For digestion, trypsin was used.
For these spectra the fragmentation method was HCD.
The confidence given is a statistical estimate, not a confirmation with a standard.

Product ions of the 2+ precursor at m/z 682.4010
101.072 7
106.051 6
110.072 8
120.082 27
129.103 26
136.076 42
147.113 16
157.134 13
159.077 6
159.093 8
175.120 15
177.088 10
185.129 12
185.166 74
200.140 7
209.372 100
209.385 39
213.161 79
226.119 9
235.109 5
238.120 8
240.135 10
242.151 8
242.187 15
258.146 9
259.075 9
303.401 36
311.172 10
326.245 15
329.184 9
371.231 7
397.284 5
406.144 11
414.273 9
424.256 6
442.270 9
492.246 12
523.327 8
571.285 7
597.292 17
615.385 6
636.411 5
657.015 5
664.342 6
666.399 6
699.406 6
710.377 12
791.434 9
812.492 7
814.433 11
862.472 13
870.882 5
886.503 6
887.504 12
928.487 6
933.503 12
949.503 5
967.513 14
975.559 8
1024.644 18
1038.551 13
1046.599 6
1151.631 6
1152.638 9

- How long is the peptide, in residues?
  Length: 13 residues.

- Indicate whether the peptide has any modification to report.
  No reportable modification.

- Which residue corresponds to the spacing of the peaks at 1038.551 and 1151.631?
  They sit 113.080 apart, and that matches leucine or isoleucine (L/I) (residue mass 113.084).

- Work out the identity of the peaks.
  b2	213.161
a2	185.166
Imm-Y	136.076
b10	1024.644
y5	597.292
b3	326.245
y9	967.513
y10	1038.551
int KEYA	492.246
y6	710.377
y2	177.088
int GSI-H2O	240.135
int GSI	258.146
int IAGS	329.184
b6-H2O	523.327
int IAG	242.151
int LKE	371.231
y11	1151.631
y1	106.051
y2-H2O	159.077
b4	397.284
y9-H2O	949.503
b7-H2O	636.411

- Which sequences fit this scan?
  LVIAGSILKEYAS
Confidence: almost certain